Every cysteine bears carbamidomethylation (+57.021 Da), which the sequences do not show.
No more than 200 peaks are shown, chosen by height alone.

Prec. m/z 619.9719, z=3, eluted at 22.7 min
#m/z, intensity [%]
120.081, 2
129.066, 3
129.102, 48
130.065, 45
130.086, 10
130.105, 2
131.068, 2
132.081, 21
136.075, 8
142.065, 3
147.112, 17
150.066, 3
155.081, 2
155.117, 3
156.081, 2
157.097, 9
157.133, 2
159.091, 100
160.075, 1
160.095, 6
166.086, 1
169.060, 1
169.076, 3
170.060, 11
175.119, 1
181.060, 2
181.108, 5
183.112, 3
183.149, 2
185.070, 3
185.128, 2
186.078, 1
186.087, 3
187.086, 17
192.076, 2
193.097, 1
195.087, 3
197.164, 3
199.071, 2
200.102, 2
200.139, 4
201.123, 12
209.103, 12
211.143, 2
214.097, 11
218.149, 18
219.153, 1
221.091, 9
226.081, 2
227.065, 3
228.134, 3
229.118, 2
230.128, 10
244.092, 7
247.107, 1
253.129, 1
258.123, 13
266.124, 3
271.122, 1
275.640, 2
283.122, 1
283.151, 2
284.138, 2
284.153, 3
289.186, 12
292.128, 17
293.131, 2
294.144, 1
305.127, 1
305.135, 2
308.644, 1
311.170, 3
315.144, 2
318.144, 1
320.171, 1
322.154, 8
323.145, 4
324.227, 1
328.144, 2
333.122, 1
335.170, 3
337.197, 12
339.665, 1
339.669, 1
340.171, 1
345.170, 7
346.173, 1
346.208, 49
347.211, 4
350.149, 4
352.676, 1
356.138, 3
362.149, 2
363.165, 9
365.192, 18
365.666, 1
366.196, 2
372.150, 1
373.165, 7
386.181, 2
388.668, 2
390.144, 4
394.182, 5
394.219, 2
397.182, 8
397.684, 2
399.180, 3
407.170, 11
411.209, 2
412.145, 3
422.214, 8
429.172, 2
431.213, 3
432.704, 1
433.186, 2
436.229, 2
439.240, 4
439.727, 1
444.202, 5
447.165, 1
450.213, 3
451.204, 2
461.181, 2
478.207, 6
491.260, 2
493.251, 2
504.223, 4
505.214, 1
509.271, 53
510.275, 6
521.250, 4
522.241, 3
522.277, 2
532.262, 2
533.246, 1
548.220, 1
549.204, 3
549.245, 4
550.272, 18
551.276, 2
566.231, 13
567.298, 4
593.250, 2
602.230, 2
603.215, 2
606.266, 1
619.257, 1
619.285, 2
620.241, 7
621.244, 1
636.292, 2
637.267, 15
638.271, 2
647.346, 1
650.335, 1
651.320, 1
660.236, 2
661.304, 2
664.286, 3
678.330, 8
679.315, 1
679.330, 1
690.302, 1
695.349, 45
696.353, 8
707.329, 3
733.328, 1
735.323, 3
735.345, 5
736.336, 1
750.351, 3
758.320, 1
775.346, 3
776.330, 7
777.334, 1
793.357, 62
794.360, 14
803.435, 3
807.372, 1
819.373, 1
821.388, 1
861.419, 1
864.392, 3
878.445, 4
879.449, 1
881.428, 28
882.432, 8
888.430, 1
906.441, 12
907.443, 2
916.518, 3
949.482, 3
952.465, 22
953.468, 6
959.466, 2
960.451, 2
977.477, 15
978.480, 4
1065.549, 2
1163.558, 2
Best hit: GVAHGQQDIAWWYGAAK
Reliability: confident
Mods: none
Chemical formula: C86H120N24O23
Theoretical neutral mass: 1856.8958 Da
Error: -1.0 ppm
Intensity explained: 72%
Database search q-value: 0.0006
Neutral mass: 1856.894 Da
Peaks accounted for: 129.066 (GA internal), 129.102 (a_2), 130.086 (y_1-NH3), 130.105 (a_2 isotope), 136.075 (immonium Y), 147.112 (y_1), 157.097 (b_2), 157.133 (IA-CO internal), 159.091 (immonium W), 160.095 (immonium W isotope), 181.108 (AH-CO internal), 185.128 (IA internal), 186.087 (GQ internal), 193.097 (YG-CO internal), 195.087 (HG internal), 200.102 (GAA internal), 200.139 (a_3), 201.123 (y_2-NH3), 209.103 (AH internal), 218.149 (y_2), 219.153 (y_2 isotope), 221.091 (YG internal), 228.134 (b_3), 229.118 (DI internal), 230.128 (AW-CO internal), 244.092 (QD internal), 258.123 (AW internal), 266.124 (AHG internal), 275.640 (b_6^2+), 289.186 (y_3), 292.128 (YGA internal), 293.131 (YGA internal isotope), 322.154 (WY-CO internal), 323.145 (HGQ internal), 337.197 (a_4), 339.665 (y_6-NH3^2+), 339.669 (b_7^2+), 340.171 (b_7^2+ isotope), 345.170 (WW-CO internal), 346.173 (WW-CO internal isotope), 346.208 (y_4), 347.211 (y_4 isotope), 350.149 (WY internal), 363.165 (YGAA internal), 365.192 (b_4), 366.196 (b_4 isotope), 372.150 (QQD internal), 373.165 (WW internal), 388.668 (b_8-NH3^2+), 394.182 (AHGQ internal), 394.219 (a_5), 397.182 (b_8^2+), 397.684 (b_8^2+ isotope), 407.170 (WYG internal), 422.214 (b_5), 429.172 (GQQD internal), 432.704 (y_7-NH3^2+), 444.202 (AWW internal), 451.204 (HGQQ internal), 478.207 (WYGA internal), 509.271 (y_5), 510.275 (y_5 isotope), 522.277 (a_6), 532.262 (b_6-H2O), 533.246 (b_6-NH3), 550.272 (b_6), 551.276 (b_6 isotope), 593.250 (WWYG internal), 650.335 (a_7), 661.304 (b_7-NH3), 678.330 (b_7), 679.330 (b_7 isotope), 695.349 (y_6), 696.353 (y_6 isotope), 775.346 (b_8-H2O), 776.330 (b_8-NH3), 777.334 (b_8-NH3 isotope), 793.357 (b_8), 794.360 (b_8 isotope), 807.372 (y_14-NH3^2+), 878.445 (a_9), 879.449 (a_9 isotope), 881.428 (y_7), 882.432 (y_7 isotope), 888.430 (b_9-H2O), 906.441 (b_9), 907.443 (b_9 isotope), 949.482 (a_10), 952.465 (y_8), 953.468 (y_8 isotope), 959.466 (b_10-H2O), 960.451 (b_10-NH3), 977.477 (b_10), 978.480 (b_10 isotope), 1065.549 (y_9), 1163.558 (b_11)

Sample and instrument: Species in the dataset: Candidatus Kuenenia stuttgartensis and Candidatus Brocadia sapporoensis. Cleaved with trypsin. Precursors were fragmented using HCD; instrument: Q Exactive.